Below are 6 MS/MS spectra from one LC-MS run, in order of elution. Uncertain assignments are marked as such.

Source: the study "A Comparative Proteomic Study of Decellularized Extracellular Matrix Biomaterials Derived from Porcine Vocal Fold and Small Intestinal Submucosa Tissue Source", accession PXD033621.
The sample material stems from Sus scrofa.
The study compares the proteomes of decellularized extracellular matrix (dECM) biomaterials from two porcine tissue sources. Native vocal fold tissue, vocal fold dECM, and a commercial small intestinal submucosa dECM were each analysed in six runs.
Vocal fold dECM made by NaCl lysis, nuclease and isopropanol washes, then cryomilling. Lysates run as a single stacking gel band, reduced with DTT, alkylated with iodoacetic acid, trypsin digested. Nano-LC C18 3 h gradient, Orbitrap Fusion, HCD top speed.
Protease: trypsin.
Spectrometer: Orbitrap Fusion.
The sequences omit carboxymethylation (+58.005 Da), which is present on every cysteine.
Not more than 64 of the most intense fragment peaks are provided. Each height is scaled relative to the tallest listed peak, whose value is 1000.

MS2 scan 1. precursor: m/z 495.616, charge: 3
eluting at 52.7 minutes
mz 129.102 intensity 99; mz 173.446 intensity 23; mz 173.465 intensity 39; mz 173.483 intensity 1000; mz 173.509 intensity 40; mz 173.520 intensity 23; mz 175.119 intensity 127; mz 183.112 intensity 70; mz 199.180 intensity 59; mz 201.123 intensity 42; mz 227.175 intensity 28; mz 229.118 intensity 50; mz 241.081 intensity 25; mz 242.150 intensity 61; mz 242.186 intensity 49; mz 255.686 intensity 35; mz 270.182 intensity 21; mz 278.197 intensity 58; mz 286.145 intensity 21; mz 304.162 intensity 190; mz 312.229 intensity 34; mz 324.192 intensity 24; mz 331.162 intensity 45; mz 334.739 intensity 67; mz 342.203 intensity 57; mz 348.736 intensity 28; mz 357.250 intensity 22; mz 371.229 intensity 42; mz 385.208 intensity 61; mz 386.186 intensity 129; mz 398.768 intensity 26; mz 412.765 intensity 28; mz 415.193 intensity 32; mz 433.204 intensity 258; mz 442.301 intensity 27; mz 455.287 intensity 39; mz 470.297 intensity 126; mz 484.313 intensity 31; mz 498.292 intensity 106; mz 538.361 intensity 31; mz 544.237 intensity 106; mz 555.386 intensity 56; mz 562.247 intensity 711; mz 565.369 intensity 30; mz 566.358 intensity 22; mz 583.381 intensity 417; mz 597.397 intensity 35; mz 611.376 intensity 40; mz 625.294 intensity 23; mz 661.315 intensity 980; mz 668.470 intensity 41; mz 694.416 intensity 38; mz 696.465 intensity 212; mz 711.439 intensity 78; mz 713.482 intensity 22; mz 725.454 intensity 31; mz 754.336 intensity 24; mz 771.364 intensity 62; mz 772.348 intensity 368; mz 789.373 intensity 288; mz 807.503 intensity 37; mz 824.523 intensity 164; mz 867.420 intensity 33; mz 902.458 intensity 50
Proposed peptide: LKEVLLQVEEER
How sure: 0.99
Chemical formula: C65H113N17O22 | Calculated monoisotopic mass: 1483.8246 Da
Peak labels: [(175.119, "y(1)+"), (304.162, "y(2)+"), (433.204, "y(3)+"), (562.247, "y(4)+"), (661.315, "y(5)+"), (331.162, "y(5)++"), (789.373, "y(6)+"), (902.458, "y(7)+"), (242.186, "b(2)+"), (371.229, "b(3)+"), (470.297, "b(4)+"), (583.381, "b(5)+"), (696.465, "b(6)+"), (348.736, "b(6)++"), (824.523, "b(7)+"), (412.765, "b(7)++"), (415.193, "y(3)-H2O+"), (544.237, "y(4)-H2O+"), (771.364, "y(6)-H2O+"), (772.348, "y(6)-NH3+"), (386.186, "y(6)-H2O++"), (565.369, "b(5)-H2O+"), (566.358, "b(5)-NH3+"), (807.503, "b(7)-NH3+"), (442.301, "a(4)+"), (555.386, "a(5)+"), (668.470, "a(6)+"), (199.180, "int(LL-CO)"), (201.123, "int(EV-CO)"), (227.175, "int(LL)"), (229.118, "int(EV)"), (242.150, "int(LQ)"), (324.192, "int(EVL-H2O)"), (342.203, "int(EVL)"), (455.287, "int(EVLL)")]

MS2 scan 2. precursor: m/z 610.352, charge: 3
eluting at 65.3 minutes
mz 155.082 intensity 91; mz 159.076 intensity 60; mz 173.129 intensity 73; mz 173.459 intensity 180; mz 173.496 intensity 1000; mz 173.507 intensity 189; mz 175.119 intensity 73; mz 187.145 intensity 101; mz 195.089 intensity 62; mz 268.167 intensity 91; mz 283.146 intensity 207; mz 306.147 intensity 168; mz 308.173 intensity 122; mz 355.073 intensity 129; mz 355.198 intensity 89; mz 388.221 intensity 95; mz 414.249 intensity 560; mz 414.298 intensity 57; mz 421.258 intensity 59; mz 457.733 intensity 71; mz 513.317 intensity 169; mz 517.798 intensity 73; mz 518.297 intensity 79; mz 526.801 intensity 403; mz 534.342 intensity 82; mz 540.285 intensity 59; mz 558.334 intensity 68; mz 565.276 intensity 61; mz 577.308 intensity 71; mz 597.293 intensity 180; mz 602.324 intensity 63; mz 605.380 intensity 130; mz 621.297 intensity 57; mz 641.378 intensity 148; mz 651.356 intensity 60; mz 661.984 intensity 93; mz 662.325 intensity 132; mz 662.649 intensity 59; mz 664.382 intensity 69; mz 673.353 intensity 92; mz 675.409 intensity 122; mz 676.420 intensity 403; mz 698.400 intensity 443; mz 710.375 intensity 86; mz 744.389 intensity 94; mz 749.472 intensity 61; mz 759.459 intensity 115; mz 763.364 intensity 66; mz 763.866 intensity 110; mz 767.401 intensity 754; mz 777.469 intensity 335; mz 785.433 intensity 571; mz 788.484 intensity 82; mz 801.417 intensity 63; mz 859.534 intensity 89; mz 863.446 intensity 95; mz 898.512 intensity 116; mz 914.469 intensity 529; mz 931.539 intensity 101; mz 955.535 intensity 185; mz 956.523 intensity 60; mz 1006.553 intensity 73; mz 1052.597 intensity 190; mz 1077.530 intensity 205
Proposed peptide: GHLLLAATPGLSGQVPAAR
How sure: 0.99
Chemical formula: C81H137N25O23 | Calculated monoisotopic mass: 1828.0319 Da
Peak labels: [(175.119, "y(1)+"), (414.249, "y(4)+"), (513.317, "y(5)+"), (641.378, "y(6)+"), (698.400, "y(7)+"), (785.433, "y(8)+"), (898.512, "y(9)+"), (955.535, "y(10)+"), (1052.597, "y(11)+"), (526.801, "y(11)++"), (195.089, "b(2)+"), (308.173, "b(3)+"), (421.258, "b(4)+"), (534.342, "b(5)+"), (605.380, "b(6)+"), (676.420, "b(7)+"), (777.469, "b(8)+"), (931.539, "b(10)+"), (517.798, "y(11)-H2O++"), (759.459, "b(8)-H2O+"), (749.472, "a(8)+"), (155.082, "int(PG)"), (268.167, "int(PGL)"), (355.198, "int(PGLS)"), (540.285, "int(PGLSGQ)"), (518.297, "y(11)-H2O++ M+1")]

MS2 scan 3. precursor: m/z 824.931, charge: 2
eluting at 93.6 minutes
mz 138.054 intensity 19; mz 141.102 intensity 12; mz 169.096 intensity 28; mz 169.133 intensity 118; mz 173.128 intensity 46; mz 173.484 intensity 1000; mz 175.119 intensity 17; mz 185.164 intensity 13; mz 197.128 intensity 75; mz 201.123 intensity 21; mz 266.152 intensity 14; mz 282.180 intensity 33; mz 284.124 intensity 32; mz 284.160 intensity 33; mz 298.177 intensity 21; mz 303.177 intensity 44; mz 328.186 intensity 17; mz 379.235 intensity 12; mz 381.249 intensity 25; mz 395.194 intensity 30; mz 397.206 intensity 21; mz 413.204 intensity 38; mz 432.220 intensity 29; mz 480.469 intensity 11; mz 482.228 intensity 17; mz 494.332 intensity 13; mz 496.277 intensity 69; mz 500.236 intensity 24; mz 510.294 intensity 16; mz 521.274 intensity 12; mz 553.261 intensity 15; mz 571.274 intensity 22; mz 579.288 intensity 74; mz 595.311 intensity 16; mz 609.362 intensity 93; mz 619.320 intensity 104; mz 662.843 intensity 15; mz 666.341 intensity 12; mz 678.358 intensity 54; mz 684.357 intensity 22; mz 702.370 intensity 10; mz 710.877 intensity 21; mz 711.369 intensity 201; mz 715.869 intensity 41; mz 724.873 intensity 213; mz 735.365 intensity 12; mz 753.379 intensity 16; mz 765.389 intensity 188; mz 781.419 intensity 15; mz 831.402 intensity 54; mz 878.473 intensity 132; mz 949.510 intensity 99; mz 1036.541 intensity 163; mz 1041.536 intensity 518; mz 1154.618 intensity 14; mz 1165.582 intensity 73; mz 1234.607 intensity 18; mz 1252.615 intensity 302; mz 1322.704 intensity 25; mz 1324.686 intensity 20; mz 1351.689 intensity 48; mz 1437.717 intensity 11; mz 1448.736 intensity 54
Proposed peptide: SLPVSESALSVFEQR
How sure: 0.99
Chemical formula: C72H117N19O25 | Calculated monoisotopic mass: 1647.8468 Da
Peak labels: [(175.119, "y(1)+"), (303.177, "y(2)+"), (432.220, "y(3)+"), (579.288, "y(4)+"), (678.358, "y(5)+"), (765.389, "y(6)+"), (878.473, "y(7)+"), (949.510, "y(8)+"), (1036.541, "y(9)+"), (1165.582, "y(10)+"), (1252.615, "y(11)+"), (1351.689, "y(12)+"), (1448.736, "y(13)+"), (724.873, "y(13)++"), (781.419, "y(14)++"), (201.123, "b(2)+"), (298.177, "b(3)+"), (1234.607, "y(11)-H2O+"), (715.869, "y(13)-H2O++"), (379.235, "b(4)-H2O+"), (595.311, "b(6)-H2O+"), (753.379, "b(8)-H2O+"), (173.128, "a(2)+"), (266.152, "int(PVS-H2O)"), (284.160, "int(PVS)"), (413.204, "int(PVSE)"), (500.236, "int(PVSES)"), (571.274, "int(PVSESA)")]
Probable co-eluting peptide: VLDPAIPIPDPYSPR [z=2] - b(3)+ 328.186, b(5)+ 496.277, b(6)+ 609.362, y(5)+ 619.320, y(7)+ 831.402, y(9)+ 1041.536, y(10)+ 1154.618, y(12)+ 1322.704

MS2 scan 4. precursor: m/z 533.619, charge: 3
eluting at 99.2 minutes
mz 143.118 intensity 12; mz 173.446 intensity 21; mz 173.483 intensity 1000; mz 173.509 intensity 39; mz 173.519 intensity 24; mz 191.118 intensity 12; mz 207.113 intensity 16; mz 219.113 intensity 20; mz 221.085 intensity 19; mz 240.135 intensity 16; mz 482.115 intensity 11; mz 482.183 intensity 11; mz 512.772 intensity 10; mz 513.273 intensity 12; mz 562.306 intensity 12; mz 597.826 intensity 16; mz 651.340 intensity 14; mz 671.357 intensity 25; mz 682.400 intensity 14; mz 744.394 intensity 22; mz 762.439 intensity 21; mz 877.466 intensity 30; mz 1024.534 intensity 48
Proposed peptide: GSIFAVFDSIESAKK
How sure: 0.90
Chemical formula: C73H115N17O23 | Calculated monoisotopic mass: 1597.8352 Da
Peak labels: [(762.439, "y(7)+"), (877.466, "y(8)+"), (1024.534, "y(9)+"), (512.772, "y(9)++"), (562.306, "y(10)++"), (597.826, "y(11)++"), (671.357, "y(12)++"), (240.135, "b(3)-H2O+"), (513.273, "y(9)++ M+1")]

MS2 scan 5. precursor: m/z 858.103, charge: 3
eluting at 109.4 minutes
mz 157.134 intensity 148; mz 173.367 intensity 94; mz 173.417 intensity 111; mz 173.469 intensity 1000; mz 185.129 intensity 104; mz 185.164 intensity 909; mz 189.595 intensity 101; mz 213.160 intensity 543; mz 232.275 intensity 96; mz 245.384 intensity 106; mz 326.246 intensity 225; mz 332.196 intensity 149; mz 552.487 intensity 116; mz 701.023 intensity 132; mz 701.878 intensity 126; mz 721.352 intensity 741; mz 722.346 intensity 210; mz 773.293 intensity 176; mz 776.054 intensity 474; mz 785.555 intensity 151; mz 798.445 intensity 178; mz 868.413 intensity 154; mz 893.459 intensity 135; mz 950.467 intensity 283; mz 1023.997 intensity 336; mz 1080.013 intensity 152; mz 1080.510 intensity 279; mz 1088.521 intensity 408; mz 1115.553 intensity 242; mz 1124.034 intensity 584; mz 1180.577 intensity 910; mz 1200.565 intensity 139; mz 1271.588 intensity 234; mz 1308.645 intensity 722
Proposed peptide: VILAEFDYNAKPLETFPFDQSK
How sure: 0.90
Chemical formula: C121H178N26O36 | Calculated monoisotopic mass: 2571.2897 Da
Peak labels: [(721.352, "y(6)+"), (868.413, "y(7)+"), (1308.645, "y(11)+"), (950.467, "y(16)++"), (1023.997, "y(17)++"), (1088.521, "y(18)++"), (1124.034, "y(19)++"), (1180.577, "y(20)++"), (213.160, "b(2)+"), (326.246, "b(3)+"), (1080.510, "y(9)-H2O+"), (1080.013, "y(18)-NH3++"), (185.164, "a(2)+"), (157.134, "int(LA-CO)"), (185.129, "int(LA)")]

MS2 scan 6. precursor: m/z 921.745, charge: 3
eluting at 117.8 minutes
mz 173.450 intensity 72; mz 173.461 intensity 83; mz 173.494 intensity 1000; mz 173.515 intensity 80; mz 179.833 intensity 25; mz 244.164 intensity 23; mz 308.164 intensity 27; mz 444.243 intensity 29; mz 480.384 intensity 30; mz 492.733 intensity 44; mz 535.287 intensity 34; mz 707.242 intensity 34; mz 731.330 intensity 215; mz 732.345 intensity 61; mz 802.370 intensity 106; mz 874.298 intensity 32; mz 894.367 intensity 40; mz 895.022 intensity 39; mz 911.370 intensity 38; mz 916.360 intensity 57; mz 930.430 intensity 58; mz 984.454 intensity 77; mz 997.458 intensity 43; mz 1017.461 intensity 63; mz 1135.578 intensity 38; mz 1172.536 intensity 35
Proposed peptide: FGQDFSTFLEAGVEM[Oxidation]ASQAPSQEDR
How sure: 0.60
Other candidates: none of these (prob. 0.40)
Peak labels: [(731.330, "y(6)+"), (802.370, "y(7)+"), (930.430, "y(8)+"), (1017.461, "y(9)+"), (1172.536, "b(10)+")]